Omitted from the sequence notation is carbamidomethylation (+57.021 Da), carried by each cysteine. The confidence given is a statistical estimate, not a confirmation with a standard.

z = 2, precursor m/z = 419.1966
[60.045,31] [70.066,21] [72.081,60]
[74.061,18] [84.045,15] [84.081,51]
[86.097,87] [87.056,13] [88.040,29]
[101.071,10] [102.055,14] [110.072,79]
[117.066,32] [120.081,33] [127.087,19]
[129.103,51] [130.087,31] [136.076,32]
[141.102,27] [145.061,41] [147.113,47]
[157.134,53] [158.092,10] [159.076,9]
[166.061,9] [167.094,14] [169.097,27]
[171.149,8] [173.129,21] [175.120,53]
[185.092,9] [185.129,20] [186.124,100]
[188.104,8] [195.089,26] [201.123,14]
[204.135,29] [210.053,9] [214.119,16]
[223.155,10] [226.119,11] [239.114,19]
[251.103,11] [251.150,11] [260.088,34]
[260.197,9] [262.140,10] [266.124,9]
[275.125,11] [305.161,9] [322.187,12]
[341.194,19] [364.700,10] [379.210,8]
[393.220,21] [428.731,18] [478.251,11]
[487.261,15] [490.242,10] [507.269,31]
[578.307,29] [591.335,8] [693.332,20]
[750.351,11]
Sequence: SGDANAFR
How sure: 99%
Precursor mass error: +1.2 ppm | Explained intensity: 27% | Cleavages seen: 7 of 7 | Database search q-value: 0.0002 | Order taken from the database: none
Explained peaks:
y1 +R 175.120
y2 +F 322.187
y3 +A 393.220
y4 +N 507.269
y5 +A 578.307
y6 +D 693.332
y7 +G 750.351
b2 +SG 145.061
b3 +D 260.088
y1-NH3 158.092
y2-NH3 305.161
y4-NH3 490.242
a1 60.045
a2 117.066
immonium N 87.056
immonium D 88.040
immonium F 120.081

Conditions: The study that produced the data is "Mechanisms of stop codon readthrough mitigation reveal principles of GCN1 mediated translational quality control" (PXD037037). Species in the dataset: Caenorhabditis elegans and Homo sapiens. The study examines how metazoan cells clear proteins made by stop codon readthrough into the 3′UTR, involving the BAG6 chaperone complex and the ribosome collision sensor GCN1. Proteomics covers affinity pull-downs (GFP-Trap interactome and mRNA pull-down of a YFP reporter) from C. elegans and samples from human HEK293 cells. The peptides result from digestion with trypsin. For these measurements the instrument was Q Exactive HF and fragmentation was done by HCD.